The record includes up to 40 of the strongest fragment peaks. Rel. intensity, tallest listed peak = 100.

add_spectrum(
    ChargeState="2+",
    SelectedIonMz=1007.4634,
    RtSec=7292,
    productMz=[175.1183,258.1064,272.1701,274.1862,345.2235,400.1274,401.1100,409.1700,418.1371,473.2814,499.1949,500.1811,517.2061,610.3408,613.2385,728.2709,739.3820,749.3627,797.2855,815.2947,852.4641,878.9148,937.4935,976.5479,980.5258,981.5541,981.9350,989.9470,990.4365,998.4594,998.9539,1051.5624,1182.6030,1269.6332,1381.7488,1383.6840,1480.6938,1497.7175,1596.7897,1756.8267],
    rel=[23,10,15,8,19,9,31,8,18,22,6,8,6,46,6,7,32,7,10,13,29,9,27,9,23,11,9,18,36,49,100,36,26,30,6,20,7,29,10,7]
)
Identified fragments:
175.1183 y1
258.1064 b2
274.1862 y2
345.2235 y3
400.1274 b3-H2O
401.1100 b3-NH3
418.1371 b3
473.2814 y4
499.1949 b4-H2O
500.1811 b4-NH3
517.2061 b4
610.3408 y5
613.2385 b5-H2O
728.2709 b6-NH3
739.3820 y6
749.3627 y13^2
815.2947 b7-NH3
852.4641 y7
878.9148 y15^2
980.5258 y8
998.4594 precursor-H2O^2
998.9539 precursor-NH3^2
1051.5624 y9
1182.6030 y10
1269.6332 y11
1383.6840 y12
1480.6938 y13-NH3
1497.7175 y13
1596.7897 y14
1756.8267 y15
Peptide matches:
1. QEC(cam)VNNSMAQLEHQAVR: 99%
PTMs: carbamidomethylation on C3
Precursor mass error: -1.7 ppm
Taxon: Homo sapiens
Neutral mass: 2012.912 Da
Stretches of unproven order: Q1-E2

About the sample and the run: The sample originates from Homo sapiens. Sample conditions: strain: K562; treatment: none (nuclear proteome); extract: nuclear extract, FASP digest; method: label-free, SAX fractionation; fraction: SAX pH 11. Fragmentation method: HCD.